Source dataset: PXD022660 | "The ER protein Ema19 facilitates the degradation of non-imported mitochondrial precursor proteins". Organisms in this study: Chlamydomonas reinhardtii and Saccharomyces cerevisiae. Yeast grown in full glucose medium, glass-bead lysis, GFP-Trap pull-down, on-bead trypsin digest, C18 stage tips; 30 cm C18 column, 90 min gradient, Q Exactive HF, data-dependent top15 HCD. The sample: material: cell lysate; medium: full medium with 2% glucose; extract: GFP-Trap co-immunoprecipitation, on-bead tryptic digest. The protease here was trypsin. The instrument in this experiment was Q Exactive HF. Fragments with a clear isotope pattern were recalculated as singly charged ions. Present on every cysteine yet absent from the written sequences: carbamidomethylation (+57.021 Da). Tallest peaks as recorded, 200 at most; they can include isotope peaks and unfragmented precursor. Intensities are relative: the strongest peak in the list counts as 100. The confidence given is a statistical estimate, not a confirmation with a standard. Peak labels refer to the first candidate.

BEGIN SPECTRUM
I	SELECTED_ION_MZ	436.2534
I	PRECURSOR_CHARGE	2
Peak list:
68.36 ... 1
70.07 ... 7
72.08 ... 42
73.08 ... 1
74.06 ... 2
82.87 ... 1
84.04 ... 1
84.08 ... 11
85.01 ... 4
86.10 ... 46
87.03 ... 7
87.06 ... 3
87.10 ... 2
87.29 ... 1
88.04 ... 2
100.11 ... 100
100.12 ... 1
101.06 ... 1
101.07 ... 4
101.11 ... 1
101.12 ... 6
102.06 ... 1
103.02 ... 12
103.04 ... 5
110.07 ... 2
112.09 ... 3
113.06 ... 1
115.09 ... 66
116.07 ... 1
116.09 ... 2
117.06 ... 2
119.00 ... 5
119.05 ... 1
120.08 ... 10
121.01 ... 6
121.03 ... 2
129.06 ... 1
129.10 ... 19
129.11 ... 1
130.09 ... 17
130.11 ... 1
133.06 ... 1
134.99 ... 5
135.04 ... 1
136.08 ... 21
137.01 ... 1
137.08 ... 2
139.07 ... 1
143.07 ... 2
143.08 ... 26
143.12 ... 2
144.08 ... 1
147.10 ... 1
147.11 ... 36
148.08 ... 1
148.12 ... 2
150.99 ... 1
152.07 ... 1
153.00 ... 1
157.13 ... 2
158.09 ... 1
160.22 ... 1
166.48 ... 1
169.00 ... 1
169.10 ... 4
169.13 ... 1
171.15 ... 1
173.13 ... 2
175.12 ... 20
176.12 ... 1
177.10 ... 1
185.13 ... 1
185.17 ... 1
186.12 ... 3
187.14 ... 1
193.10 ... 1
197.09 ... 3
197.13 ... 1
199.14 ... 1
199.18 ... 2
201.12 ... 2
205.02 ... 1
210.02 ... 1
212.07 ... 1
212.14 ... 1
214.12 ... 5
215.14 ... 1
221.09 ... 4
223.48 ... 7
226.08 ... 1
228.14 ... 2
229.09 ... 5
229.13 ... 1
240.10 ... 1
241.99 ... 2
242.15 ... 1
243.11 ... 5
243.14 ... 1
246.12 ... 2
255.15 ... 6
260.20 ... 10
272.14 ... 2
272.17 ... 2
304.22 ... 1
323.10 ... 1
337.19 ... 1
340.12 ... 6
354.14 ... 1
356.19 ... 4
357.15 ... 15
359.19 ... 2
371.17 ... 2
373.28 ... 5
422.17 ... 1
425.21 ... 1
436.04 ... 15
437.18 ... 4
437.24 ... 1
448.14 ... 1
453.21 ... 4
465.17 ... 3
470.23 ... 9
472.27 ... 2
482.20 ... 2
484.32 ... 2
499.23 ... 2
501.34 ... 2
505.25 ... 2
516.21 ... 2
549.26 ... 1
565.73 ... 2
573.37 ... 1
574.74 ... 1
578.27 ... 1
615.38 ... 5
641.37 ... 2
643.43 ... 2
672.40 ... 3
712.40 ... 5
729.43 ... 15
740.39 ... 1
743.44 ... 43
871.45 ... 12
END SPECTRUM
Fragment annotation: 147.11 [y1+ +K], 260.20 [y2+ +I], 373.28 [y3+ +L], 501.34 [y4+ +Q], 615.38 [y5+ +N], 729.43 [y6+ +N], 143.08 [b1+ +[+43.0058]-V], 371.17 [b3+ +NN], 499.23 [b4+ +Q], 129.10 [y1-H2O+], 130.09 [y1-NH3+], 484.32 [y4-NH3+], 712.40 [y6-NH3+], 240.10 [b2-NH3+], 354.14 [b3-NH3+], 482.20 [b4-NH3+], 115.09 [a1+], 229.13 [a2+], 356.19 [NQL internal], 357.15 [NNQ internal], 470.23 [NNQL internal], 72.08 [imm. V], 84.04 [imm. Q-NH3], 84.08 [imm. K-NH3], 86.10 [imm. L/I], 87.06 [imm. N], 101.07 [imm. Q], 73.08 [imm. V isotope], 87.10 [imm. L/I isotope], 116.09 [a1+ isotope], 130.11 [y1-H2O+ isotope], 144.08 [b1+ isotope], 148.12 [y1+ isotope]
Potential peptides:
1. [+43.0058]-VNNQLIK	very likely, 85%
Modified residues: carbamylation on the N-terminus
Monoisotopic mass: 870.4923 Da
Precursor mass error: -0.1 ppm
Explained intensity: 45%
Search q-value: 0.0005